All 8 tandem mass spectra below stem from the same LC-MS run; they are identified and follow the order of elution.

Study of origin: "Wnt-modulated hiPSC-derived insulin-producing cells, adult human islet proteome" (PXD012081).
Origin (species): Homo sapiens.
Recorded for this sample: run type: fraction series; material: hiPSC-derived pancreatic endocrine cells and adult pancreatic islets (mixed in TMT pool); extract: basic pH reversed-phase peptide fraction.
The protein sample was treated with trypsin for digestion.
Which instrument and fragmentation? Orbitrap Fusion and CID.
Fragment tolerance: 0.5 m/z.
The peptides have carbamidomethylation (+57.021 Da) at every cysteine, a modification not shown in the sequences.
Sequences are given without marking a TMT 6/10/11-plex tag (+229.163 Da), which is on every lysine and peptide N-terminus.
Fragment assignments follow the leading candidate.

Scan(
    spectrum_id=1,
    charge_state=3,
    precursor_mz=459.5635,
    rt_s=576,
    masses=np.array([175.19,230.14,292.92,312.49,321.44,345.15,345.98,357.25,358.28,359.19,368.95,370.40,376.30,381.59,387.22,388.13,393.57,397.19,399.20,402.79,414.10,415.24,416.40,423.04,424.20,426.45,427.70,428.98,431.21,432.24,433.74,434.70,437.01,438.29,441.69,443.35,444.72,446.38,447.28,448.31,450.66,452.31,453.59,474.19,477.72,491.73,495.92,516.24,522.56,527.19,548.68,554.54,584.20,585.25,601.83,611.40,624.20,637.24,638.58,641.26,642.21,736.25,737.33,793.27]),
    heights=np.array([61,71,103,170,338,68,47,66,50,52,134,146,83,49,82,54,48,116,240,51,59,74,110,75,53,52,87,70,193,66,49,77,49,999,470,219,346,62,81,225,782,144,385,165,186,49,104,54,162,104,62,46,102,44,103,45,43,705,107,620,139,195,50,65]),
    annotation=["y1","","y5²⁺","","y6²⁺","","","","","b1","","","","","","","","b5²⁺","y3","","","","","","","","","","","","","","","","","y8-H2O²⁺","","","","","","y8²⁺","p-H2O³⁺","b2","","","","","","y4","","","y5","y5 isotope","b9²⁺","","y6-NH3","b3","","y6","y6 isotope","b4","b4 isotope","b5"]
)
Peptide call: EDYVGGQSHR (99%)
Formula: C55[13C]4H90N17[15N]O20
Precursor error: +0.2 ppm
Matched intensity: 40%
Neutral mass: 1375.669 Da
Residues the ladder does not order: S8-H9

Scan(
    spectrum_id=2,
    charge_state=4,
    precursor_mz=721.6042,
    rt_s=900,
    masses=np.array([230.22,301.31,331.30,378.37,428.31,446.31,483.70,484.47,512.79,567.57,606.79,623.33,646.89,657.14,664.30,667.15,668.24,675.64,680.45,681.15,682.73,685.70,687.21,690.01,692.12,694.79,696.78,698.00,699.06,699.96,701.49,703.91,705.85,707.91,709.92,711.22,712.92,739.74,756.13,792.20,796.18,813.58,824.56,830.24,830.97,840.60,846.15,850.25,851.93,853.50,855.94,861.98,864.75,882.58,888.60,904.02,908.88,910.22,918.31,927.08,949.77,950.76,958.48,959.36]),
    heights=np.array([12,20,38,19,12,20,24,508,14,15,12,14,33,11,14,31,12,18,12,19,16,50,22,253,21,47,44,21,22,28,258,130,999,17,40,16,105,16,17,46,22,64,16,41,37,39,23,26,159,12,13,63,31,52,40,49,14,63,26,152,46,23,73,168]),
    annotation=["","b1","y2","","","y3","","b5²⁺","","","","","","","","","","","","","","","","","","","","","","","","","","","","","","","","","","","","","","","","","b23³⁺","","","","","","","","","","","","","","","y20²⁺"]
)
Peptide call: APKPDGPGGGPGGSHM[Oxidation]GGNYGDDRR (90%); or APKPDGPGGGP[Oxidation]GGSHMGGNYGDDRR (10%)
Positional isomers that this scan does not fully resolve.
Formula: C114[13C]8H189N37[15N]2O40S
Precursor error: -0.2 ppm
Matched intensity: 21%
Neutral mass: 2882.388 Da
Residues the ladder does not order: P2-D5, G6-D22

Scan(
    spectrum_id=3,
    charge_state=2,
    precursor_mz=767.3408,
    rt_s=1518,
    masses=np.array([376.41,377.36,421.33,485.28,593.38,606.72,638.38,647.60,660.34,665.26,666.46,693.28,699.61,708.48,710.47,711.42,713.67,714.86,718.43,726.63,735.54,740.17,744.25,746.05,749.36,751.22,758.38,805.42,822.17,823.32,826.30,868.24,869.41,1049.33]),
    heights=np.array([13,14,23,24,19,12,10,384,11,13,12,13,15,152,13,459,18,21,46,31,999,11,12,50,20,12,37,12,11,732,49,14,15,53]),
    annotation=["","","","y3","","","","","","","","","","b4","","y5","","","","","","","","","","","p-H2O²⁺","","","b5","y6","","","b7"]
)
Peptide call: FSEDDPEYM[Oxidation]R (99%)
Formula: C63[13C]4H97N14[15N]O24S
Precursor error: +0.9 ppm
Matched intensity: 45%
Neutral mass: 1532.667 Da
Residues the ladder does not order: F1-D4, P6-E7, Y8-R10

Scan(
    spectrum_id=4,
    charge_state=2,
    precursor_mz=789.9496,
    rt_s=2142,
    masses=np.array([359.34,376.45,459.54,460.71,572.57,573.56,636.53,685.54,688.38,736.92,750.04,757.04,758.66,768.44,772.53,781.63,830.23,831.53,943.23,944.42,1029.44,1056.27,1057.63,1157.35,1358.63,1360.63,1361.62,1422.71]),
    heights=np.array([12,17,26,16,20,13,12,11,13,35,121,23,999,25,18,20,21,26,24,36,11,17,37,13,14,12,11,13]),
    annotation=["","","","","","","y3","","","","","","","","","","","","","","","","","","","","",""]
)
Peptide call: ETNNAAIIM[Oxidation]K (90%)
Formula: C62[13C]8H121N15[15N]2O21S
Precursor error: -0.4 ppm
Matched intensity: 1%
Neutral mass: 1577.885 Da
Residues the ladder does not order: E1-I7, I8-K10

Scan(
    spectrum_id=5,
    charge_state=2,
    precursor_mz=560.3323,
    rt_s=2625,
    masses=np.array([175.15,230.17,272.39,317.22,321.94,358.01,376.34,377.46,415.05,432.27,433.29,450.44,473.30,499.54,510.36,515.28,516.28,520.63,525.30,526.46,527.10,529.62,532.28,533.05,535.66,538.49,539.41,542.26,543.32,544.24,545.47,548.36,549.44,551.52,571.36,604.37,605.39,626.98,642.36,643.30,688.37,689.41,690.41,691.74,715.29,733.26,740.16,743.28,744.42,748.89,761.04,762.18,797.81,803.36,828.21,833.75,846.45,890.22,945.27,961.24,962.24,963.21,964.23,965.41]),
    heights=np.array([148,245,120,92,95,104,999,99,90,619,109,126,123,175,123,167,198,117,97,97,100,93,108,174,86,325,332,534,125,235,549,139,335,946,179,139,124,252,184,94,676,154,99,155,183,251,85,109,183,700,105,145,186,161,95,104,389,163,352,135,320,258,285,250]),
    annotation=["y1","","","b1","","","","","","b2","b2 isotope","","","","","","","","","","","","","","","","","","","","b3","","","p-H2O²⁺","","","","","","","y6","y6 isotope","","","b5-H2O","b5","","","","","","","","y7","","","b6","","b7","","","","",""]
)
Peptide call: SDLSTLVR (99%)
Formula: C45[13C]4H87N12[15N]O16
Precursor error: +0.2 ppm
Matched intensity: 32%
Neutral mass: 1118.650 Da
Residues the ladder does not order: S4-T5

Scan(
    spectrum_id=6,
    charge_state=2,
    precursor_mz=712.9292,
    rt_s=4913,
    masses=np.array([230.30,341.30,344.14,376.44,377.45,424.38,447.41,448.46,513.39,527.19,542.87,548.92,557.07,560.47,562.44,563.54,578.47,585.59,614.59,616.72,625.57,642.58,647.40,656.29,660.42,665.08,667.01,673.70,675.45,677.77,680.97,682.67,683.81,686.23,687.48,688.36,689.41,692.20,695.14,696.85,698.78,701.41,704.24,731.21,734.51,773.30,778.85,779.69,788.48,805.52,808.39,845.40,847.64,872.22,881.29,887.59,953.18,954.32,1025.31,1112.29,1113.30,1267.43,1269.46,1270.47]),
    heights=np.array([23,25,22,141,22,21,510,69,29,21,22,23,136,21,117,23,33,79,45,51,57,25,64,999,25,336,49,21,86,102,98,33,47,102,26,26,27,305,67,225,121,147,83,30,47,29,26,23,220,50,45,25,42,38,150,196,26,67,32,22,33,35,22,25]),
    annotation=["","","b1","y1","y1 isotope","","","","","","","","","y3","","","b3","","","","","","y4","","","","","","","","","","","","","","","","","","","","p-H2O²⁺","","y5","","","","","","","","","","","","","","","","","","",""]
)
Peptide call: NSFISSALK (90%)
Formula: C59[13C]8H111N13[15N]2O18
Precursor error: -0.1 ppm
Matched intensity: 8%
Neutral mass: 1423.844 Da
Residues the ladder does not order: S2-F3, A7-L8

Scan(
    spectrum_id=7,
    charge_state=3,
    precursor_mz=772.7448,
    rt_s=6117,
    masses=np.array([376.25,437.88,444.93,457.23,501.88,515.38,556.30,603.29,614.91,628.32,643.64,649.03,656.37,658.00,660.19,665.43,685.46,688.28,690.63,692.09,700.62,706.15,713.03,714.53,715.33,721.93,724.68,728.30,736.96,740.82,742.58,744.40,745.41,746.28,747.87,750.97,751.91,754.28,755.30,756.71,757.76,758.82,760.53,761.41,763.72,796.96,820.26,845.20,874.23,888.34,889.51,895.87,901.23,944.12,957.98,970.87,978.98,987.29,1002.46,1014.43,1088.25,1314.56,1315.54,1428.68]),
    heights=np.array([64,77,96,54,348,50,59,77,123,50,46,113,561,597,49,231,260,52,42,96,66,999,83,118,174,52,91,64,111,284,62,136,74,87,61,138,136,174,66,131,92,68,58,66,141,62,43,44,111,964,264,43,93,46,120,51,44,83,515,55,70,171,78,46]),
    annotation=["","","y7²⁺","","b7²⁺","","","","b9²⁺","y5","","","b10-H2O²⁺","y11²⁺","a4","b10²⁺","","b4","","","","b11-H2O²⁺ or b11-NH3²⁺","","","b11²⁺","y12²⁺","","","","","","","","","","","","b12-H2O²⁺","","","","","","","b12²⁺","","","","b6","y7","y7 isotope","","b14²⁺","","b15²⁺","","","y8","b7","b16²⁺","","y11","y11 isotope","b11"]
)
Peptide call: HSYAGEQPETVPYLLLNR (99%)
Formula: C102[13C]4H163N26[15N]O31
Precursor error: +0.6 ppm
Matched intensity: 65%
Neutral mass: 2315.213 Da
Residues the ladder does not order: H1-A4, G5-E6, P8-E9, N17-R18

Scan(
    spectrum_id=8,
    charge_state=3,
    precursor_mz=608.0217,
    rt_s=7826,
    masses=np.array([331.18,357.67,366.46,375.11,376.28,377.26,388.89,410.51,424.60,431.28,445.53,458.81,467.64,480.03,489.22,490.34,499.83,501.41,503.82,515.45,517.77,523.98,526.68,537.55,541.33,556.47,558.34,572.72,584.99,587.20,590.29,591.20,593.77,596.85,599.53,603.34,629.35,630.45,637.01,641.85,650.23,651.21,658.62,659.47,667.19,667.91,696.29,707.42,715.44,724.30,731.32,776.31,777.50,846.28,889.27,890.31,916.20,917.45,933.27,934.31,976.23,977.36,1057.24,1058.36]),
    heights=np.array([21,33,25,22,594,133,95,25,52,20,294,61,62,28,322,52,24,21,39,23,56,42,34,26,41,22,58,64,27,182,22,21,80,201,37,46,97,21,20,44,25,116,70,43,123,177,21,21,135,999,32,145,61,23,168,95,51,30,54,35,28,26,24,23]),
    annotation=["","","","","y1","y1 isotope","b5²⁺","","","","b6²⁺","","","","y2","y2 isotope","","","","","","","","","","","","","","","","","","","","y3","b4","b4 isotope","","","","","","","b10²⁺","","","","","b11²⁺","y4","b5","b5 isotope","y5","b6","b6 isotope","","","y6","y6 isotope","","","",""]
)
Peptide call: SLAQFISDQNIK (99%)
Formula: C76[13C]8H138N18[15N]2O24
Precursor error: +1.7 ppm
Matched intensity: 60%
Neutral mass: 1821.043 Da
Residues the ladder does not order: S1-Q4